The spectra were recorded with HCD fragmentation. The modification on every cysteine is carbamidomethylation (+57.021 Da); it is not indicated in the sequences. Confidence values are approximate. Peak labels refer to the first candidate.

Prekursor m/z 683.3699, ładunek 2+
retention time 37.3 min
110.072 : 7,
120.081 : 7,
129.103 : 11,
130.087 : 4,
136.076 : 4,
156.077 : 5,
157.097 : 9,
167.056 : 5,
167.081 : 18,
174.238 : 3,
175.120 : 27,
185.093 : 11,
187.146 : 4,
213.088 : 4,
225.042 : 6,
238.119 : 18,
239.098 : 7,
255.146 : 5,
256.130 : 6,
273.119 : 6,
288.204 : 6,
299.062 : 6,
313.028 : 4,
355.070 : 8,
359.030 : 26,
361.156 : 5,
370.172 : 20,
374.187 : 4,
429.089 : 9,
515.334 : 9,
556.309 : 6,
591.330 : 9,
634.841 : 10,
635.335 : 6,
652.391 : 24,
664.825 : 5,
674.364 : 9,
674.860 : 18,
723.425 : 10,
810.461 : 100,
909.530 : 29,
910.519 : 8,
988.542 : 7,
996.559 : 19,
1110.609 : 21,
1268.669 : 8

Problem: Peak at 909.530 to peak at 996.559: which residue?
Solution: Observed difference: 87.029. Matching residue: serine (S). Residue mass: 87.032.

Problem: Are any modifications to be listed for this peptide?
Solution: Nope.

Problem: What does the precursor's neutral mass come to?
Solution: Take the m/z, subtract 1.00728, multiply what remains by 2, and you get 1364.725 Da.

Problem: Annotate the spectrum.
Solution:
810.461 → y7+
909.530 → y8+
175.120 → y1+
652.391 → y5+
1110.609 → y10+
370.172 → b4+
996.559 → y9+
674.860 → precursor-NH3++
238.119 → b3-H2O+
167.081 → b2-H2O+
185.093 → b2+
634.841 → y12++
723.425 → y6+
674.364 → precursor-H2O++
157.097 → a2+
591.330 → y11++
515.334 → y4+
1268.669 → y12+
110.072 → immonium H
256.130 → b3+
288.204 → y2+
273.119 → int(SAN)

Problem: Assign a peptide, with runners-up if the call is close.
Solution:
* PSANSVSAHNLLR: confident, 99%